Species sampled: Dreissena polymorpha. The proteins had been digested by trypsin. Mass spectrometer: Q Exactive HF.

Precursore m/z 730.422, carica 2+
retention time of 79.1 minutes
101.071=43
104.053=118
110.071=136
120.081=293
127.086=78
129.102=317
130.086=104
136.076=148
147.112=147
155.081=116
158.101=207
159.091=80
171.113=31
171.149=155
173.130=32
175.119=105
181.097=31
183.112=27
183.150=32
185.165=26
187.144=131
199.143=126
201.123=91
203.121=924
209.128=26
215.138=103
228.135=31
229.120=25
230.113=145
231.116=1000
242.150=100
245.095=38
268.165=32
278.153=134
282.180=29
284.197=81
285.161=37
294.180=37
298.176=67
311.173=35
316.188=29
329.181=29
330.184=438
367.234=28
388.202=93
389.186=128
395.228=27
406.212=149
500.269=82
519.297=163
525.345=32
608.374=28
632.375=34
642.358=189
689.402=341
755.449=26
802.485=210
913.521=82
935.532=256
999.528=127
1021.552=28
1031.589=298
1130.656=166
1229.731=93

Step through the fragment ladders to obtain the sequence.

The precursor's neutral mass is 1458.829 Da, given m/z 730.422 and charge 2+.

Start at 19.018 (water plus a proton) and follow the y series from the C-terminus:
y1 147.112: +128.094 = K
y2 278.153: +131.041 = M
y3 406.212: +128.059 = Q
y4 519.297: +113.085 = L/I
y5 632.375: +113.078 = L/I
y6 689.402: +57.027 = G
y7 802.485: +113.083 = L/I
y9 1031.589: +229.104 = a gap consistent with Q + T
y10 1130.656: +99.067 = V
y11 1229.731: +99.075 = V
Spacing between the final y ion and MH+: 230.11 = a gap consistent with E + T, or M + V

The b ions, taken from the N-terminus, build up from a proton (1.007):
b2 231.116: +230.109 = a gap consistent with E + T, or M + V
b3 330.184: +99.068 = V

So far the sequence reads (230.109 Da)VV(229.104 Da)LGLLQMK, with masses in place of the unread parts. L = Leu or Ile.

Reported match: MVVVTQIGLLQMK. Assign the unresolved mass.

MV weighs 230.109, for the gap of 230.109.
TQ weighs 229.106, for the gap of 229.104.
Its calculated mass is 1458.830 Da, and the precursor gives 1458.829.

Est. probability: 0.99
Fragment annotation: 231.12 (b2), 203.12 (a2), 330.18 (b3), 689.40 (y6), 129.10 (y1-H2O), 1031.59 (y9), 802.49 (y7), 1130.66 (y10), 519.30 (y4), 171.15 (internal VV-CO), 406.21 (y3), 147.11 (y1), 230.11 (internal TQ), 278.15 (y2), 389.19 (y3-NH3), 199.14 (internal VV), 104.05 (imm. M), 130.09 (y1-NH3), 242.15 (internal QI), 1229.73 (y11), 388.20 (y3-H2O), 201.12 (internal VT), 913.52 (y8-NH3), 284.20 (internal IGL), 101.07 (imm. Q), 311.17 (internal VTQ-H2O), 632.38 (y5), 173.13 (internal VT-CO), 171.11 (internal IG), 329.18 (internal VTQ), 183.11 (internal VT-H2O)